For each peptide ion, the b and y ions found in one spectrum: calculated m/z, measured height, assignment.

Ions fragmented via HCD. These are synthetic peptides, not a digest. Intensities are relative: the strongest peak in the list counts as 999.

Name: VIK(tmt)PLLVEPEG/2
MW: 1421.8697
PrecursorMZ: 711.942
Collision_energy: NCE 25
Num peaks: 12
205.082 60 y2
302.135 999 y3
431.177 80 y4
447.323 90 b6 2+
496.857 200 b7 2+
561.378 220 b8 2+
570.418 230 b3
780.555 60 b5
853.467 90 y8
893.639 80 b6
992.707 250 b7
1121.750 689 b8

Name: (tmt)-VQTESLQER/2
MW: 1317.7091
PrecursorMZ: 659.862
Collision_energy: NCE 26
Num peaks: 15
175.119 999 y1
304.162 60 y2
329.239 789 b1
457.297 250 b2
545.304 60 y4
558.345 120 b3
632.336 659 y5
687.387 649 b4
761.379 100 y6
774.419 230 b5
862.427 280 y7
887.504 390 b6
990.485 729 y8
1015.562 260 b7
1144.605 629 b8

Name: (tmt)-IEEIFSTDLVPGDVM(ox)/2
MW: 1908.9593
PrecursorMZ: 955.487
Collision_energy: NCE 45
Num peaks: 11
166.053 479 y1
265.122 178 y2
343.254 274 b1
437.170 27 y4
472.297 424 b2
534.223 205 y5
601.339 999 b3
714.424 493 b4
861.492 164 b5
948.524 41 b6
1164.599 164 b8

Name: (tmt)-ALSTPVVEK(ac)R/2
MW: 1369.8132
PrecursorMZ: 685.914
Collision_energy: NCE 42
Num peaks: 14
175.119 909 y1
301.207 999 b1
345.224 500 y2
414.291 400 b2
474.267 80 y3
501.323 390 b3
573.336 50 y4
602.371 569 b4
672.404 50 y5
769.457 240 y6
798.492 260 b6
870.504 50 y7
897.561 50 b7
957.536 90 y8

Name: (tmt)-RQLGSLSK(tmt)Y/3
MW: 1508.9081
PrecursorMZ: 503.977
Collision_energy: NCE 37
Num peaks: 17
182.081 130 y1
193.639 100 b1 2+
257.669 110 b2 2+
342.721 80 b4 2+
442.779 100 b6 2+
486.295 130 b7 2+
539.339 480 y2
626.371 999 y3
684.435 100 b4
739.455 250 y4
771.467 150 b5
826.487 180 y5
883.509 230 y6
884.552 190 b6
971.584 180 b7
996.593 90 y7
1124.651 50 y8

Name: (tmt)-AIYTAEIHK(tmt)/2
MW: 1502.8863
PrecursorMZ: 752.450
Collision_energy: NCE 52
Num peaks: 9
301.207 999 b1
376.276 220 y1
414.291 400 b2
513.335 110 y2
577.355 190 b3
626.419 20 y3
678.402 130 b4
749.440 50 b5
878.482 30 b6

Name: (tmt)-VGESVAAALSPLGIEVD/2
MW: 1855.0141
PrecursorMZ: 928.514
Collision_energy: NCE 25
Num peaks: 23
134.045 80 y1
233.113 50 y2
329.239 20 b1
362.156 80 y3
475.240 10 y4
515.303 30 b3
532.261 30 y5
602.335 20 b4
701.403 90 b5
742.398 460 y7
772.440 120 b6
829.430 270 y8
843.477 230 b7
914.514 360 b8
942.514 20 y9
1013.551 10 y10
1027.599 709 b9
1084.589 20 y11
1114.631 999 b10
1324.767 120 b12
1381.789 80 b13
1494.873 90 b14
1623.916 10 b15

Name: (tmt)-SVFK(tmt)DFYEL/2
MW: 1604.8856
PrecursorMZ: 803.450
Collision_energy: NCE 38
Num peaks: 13
317.202 170 b1
416.271 130 b2
460.802 90 b4 2+
518.316 999 b5 2+
563.339 80 b3
591.850 270 b6 2+
673.381 240 b7 2+
737.903 280 b8 2+
1035.624 20 b5
1043.561 40 y6
1182.692 10 b6
1190.630 80 y7
1289.698 40 y8

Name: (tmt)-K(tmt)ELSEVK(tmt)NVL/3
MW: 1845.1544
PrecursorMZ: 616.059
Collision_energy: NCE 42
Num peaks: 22
132.102 40 y1
231.170 120 y2
294.218 160 b1 2+
358.739 999 b2 2+
415.281 340 b3 2+
458.797 300 b4 2+
523.318 899 b5 2+
572.853 350 b6 2+
587.428 100 b1
702.471 230 y4
716.471 170 b2
751.482 50 b7 2+
801.540 150 y5
808.503 70 b8 2+
829.555 60 b3
916.587 60 b4
930.582 50 y6
1017.614 190 y7
1045.629 210 b5
1130.698 50 y8
1144.698 120 b6
1259.741 50 y9

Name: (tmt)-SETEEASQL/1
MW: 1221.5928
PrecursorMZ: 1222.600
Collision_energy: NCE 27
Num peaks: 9
317.202 80 b1
446.245 230 b2
547.292 210 b3
676.335 440 b4
805.378 829 b5
876.415 999 b6
906.405 20 y8
963.447 639 b7
1091.505 709 b8

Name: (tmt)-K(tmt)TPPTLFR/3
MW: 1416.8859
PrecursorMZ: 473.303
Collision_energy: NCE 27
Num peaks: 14
175.119 490 y1
294.218 260 b1 2+
317.190 20 y5 2+
322.187 30 y2
344.742 689 b2 2+
365.716 190 y6 2+
492.318 360 b5 2+
548.860 999 b6 2+
587.428 30 b1
622.394 549 b7 2+
633.372 170 y5
688.476 70 b2
730.425 350 y6
831.472 100 y7